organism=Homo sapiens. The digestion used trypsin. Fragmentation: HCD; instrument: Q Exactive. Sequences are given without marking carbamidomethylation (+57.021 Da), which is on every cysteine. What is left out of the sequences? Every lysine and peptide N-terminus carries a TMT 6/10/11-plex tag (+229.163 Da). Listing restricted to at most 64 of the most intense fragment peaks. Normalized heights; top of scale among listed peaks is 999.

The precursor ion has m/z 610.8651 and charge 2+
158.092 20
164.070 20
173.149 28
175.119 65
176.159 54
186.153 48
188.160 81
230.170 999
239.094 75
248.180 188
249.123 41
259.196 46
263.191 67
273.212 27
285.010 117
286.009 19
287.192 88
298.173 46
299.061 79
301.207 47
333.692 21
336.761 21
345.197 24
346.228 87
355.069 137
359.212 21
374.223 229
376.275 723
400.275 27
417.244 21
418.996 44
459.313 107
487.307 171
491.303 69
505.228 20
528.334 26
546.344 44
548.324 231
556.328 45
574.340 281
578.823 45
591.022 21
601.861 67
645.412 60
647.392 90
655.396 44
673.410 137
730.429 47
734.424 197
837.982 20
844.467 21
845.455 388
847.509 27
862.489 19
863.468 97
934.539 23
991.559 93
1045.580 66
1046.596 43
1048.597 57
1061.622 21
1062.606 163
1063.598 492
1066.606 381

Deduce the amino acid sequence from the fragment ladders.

Taking the precursor at m/z 610.8651 with its charge of 2+, we get a neutral mass of 1219.716 Da.

y series from the C-terminal end, starting value H2O + H+ (19.018):
y1 376.275: +357.257 = K(+229.16)
y2 491.303: +115.028 = D
y3 548.324: +57.021 = G
y4 647.392: +99.068 = V
y5 734.424: +87.032 = S
y6 847.509: +113.085 = L/I
y7 934.539: +87.030 = S
Spacing between the final y ion and MH+: 286.18 = G with the terminal +229.16

b series, read from the N-terminus, beginning at a proton (1.007):
b1 287.192: +286.185 = G with the terminal +229.16
b2 374.223: +87.031 = S
b3 487.307: +113.084 = L/I
b4 574.340: +87.033 = S
b5 673.410: +99.070 = V
b6 730.429: +57.019 = G
b7 845.455: +115.026 = D
Whole peptide (MH+, less water) minus the last b ion: 357.26 = K(+229.16)

matched_peptide = GSLSVGDK; calculated_mass = 1219.718 Da. Telling L from I takes more than these masses.

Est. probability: 99%
Annotation:
- y1, 376.28
- y2, 491.30
- y3, 548.32
- y4, 647.39
- y5, 734.42
- y6, 847.51
- y7, 934.54
- b1, 287.19
- b2, 374.22
- b3, 487.31
- b4, 574.34
- b5, 673.41
- b6, 730.43
- b7, 845.46
- b4-H2O, 556.33
- b5-H2O, 655.40
- a1, 259.20
- a2, 346.23
- a3, 459.31
- a4, 546.34
- a5, 645.41
- p-H2O++, 601.86
- whole tag, 230.17